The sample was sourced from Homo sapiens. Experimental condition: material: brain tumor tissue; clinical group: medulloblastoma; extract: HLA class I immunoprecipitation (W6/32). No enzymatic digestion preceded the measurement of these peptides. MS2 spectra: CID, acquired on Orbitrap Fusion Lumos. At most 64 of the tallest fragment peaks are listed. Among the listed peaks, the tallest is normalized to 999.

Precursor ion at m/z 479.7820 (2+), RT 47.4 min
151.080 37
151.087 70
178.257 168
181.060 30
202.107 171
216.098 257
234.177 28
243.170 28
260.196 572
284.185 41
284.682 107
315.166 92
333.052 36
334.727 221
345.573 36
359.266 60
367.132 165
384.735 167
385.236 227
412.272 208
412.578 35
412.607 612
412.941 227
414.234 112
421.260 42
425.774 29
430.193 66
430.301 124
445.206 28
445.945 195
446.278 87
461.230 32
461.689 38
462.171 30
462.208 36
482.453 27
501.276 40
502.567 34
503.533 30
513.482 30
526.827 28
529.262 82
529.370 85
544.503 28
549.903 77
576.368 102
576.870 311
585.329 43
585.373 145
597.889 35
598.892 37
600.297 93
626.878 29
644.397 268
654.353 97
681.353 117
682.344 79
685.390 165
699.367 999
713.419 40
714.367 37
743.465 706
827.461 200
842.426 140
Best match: SQVDVAVKI [99%]
Molecular formula: C42H75N11O14; Monoisotopic mass: 957.5495 Da; Mass error: -0.1 ppm; Explained intensity: 46%; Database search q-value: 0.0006; Source protein: Mismatch repair endonuclease PMS2 (PMS2, P54278); Species: Homo sapiens; Precursor neutral mass: 957.549 Da; Residues whose order the peaks leave open: S1-Q2
Labelled peaks:
151.080 37 none
151.087 70 none
178.257 168 none
181.060 30 none
202.107 171 none
216.098 257 b2+
234.177 28 none
243.170 28 y2-NH3+
260.196 572 y2+
284.185 41 none
284.682 107 none
315.166 92 b3+
333.052 36 none
334.727 221 none
345.573 36 none
359.266 60 y3+
367.132 165 none
384.735 167 none
385.236 227 none
412.272 208 none
412.578 35 none
412.607 612 none
412.941 227 none
414.234 112 b8++
421.260 42 none
425.774 29 none
430.193 66 b4+
430.301 124 y4+
445.206 28 none
445.945 195 none
446.278 87 none
461.230 32 none
461.689 38 none
462.171 30 none
462.208 36 none
482.453 27 none
501.276 40 none
502.567 34 none
503.533 30 none
513.482 30 none
526.827 28 none
529.262 82 b5+
529.370 85 y5+
544.503 28 none
549.903 77 none
576.368 102 none
576.870 311 none
585.329 43 none
585.373 145 none
597.889 35 none
598.892 37 none
600.297 93 b6+
626.878 29 none
644.397 268 y6+
654.353 97 none
681.353 117 b7-H2O+
682.344 79 b7-NH3+
685.390 165 none
699.367 999 b7+
713.419 40 none
714.367 37 none
743.465 706 y7+
827.461 200 b8+
842.426 140 none